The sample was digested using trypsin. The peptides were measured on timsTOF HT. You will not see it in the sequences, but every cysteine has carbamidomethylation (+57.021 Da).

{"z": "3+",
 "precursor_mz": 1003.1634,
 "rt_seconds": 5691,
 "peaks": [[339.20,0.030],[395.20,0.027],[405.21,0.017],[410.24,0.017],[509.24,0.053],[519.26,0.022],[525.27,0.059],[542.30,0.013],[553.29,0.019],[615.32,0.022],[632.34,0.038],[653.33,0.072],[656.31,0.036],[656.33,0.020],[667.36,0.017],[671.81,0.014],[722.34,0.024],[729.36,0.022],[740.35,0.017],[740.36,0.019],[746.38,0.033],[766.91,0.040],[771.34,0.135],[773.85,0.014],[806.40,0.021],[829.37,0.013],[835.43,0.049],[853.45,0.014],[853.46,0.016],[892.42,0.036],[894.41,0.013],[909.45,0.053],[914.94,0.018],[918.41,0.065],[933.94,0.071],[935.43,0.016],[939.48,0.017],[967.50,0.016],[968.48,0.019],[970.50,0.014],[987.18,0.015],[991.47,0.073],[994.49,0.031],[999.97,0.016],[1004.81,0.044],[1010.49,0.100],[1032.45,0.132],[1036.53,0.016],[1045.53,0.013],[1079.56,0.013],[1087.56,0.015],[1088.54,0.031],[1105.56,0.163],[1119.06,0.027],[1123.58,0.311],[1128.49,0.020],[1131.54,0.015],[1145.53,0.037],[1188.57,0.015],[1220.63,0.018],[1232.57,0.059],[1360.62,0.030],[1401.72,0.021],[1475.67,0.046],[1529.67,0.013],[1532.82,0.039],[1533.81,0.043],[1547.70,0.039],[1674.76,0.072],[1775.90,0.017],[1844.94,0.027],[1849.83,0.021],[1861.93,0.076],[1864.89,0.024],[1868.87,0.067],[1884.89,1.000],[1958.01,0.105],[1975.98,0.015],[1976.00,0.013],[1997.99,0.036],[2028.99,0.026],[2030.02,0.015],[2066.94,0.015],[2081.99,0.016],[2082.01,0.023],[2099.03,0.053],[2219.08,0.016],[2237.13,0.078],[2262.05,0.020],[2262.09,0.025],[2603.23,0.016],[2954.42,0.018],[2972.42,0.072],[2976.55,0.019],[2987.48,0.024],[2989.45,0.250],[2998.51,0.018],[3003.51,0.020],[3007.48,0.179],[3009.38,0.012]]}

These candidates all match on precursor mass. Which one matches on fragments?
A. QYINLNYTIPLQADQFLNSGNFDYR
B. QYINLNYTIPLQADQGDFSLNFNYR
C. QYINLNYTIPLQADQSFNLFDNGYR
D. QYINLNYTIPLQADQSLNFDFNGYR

QYINLNYTIPLQADQSLNFDFNGYR, choice D.

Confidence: 0.99
Annotated peaks:
339.20,internal PLQ
395.20,y3
405.21,b3
509.24,y4
519.26,b4
525.27,internal PLQAD
615.32,b5-NH3
632.34,b5
653.33,internal PLQADQ
656.31,y5
671.81,y11-H2O++
729.36,b6-NH3
746.38,b6
771.34,y6
773.85,y13++
829.37,y14-NH3++
892.42,b7-NH3
894.41,y15++
909.45,b7
918.41,y7
933.94,y16-H2O++
1010.49,b8
1032.45,y8
1105.56,b9-H2O
1123.58,b9
1128.49,y9-NH3
1131.54,y19++
1145.53,y9
1188.57,y20++
1220.63,b10
1232.57,y10
1360.62,y11
1475.67,y12
1529.67,y13-NH3
1532.82,b13
1533.81,b13 13C
1674.76,y14
1775.90,b15
1844.94,b16-H2O
1884.89,y16
1958.01,b17-H2O
1976.00,b17
1997.99,y17
2081.99,y18-NH3
2099.03,y18
2219.08,b19-H2O
2237.13,b19
2262.09,y19
2603.23,y22
3007.48,p